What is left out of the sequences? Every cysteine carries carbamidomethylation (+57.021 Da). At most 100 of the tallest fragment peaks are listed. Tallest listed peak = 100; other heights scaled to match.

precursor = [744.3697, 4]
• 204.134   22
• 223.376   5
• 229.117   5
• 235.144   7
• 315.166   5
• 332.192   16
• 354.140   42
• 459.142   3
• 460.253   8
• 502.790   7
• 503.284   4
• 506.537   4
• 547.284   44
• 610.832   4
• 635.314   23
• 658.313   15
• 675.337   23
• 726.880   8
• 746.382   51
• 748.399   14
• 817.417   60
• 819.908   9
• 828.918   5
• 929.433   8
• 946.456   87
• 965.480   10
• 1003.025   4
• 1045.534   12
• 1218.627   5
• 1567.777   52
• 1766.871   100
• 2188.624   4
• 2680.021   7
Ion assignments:
204.134 y2 +GK
332.192 y3 +Q
460.253 y4 +Q
547.284 y5 +S
675.337 y6 +Q
746.382 y7 +A
817.417 y8 +A
946.456 y9 +E
1045.534 y10 +V
354.140 b3 +SEH
635.314 b6 +PLA
748.399 b7 +I
726.880 b13^2
1567.777 b14 +D
819.908 b15^2 +A
1766.871 b16 +Q
965.480 b17^2 +Y
315.166 y3-NH3
658.313 y6-NH3
929.433 y9-NH3
229.117 DI internal
Plausible peptides:
1. SEHPLAINKDIYADAQYVEAAQSQQGK: 0.99
Formula: C129H200N36O45
Monoisotopic mass: 2973.4468 Da
Mass error: +1.0 ppm
Intensity explained: 91%
Bonds covered: 16 of 26
Source protein: Putative rhodanese sulfurtransferase (NVIE_025130, A0A060HUL3)
Organism: Nitrososphaera viennensis
Residues whose order the peaks leave open: S1-H3, P4-A6, N8-A13, G26-K27

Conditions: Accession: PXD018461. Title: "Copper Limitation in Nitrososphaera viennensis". Sample species: Nitrososphaera viennensis EN76. Sample details: strain: EN76; material: cells; treatment: copper limitation (TETA chelator); time: 13 days; extract: TRIzol protein extract. The digest was prepared with trypsin. Measurements were performed with Q Exactive Plus as the instrument. Processing: isotope clusters collapsed and converted to charge 1; other peaks left as measured.